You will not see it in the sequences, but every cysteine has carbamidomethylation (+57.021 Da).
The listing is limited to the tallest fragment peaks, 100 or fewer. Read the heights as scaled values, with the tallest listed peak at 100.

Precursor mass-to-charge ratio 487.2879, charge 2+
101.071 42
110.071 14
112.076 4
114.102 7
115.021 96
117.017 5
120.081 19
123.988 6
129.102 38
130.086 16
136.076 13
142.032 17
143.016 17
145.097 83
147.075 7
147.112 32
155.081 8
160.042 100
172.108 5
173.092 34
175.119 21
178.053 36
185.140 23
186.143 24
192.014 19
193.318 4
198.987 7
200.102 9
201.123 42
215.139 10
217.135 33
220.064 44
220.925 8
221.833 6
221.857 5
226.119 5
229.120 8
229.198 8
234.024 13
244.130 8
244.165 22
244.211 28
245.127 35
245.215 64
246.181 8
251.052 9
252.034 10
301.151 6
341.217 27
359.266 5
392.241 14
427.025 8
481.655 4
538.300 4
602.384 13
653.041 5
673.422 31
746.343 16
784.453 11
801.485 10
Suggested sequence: TAQATAALVK, probability 99%
Precursor mass error: +0.9 ppm | Matched intensity: 30% | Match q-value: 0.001
Peaks accounted for: immonium Q at 101.071; y1-H2O at 129.102; y1-NH3 at 130.086; a2 at 145.097; y1 at 147.112; b2-H2O at 155.081; b2 at 173.092; internal ATA-H2O at 226.119; internal ATA at 244.130; y2 at 246.181; b3 at 301.151; y3 at 359.266; y8-H2O++ at 392.241; y6 at 602.384; y7 at 673.422; y8-NH3 at 784.453; y8 at 801.485

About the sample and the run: The digest was prepared with trypsin. Data acquired on Orbitrap Fusion. Fragment m/z values are singly charged equivalents where a charge could be assigned, and as recorded otherwise.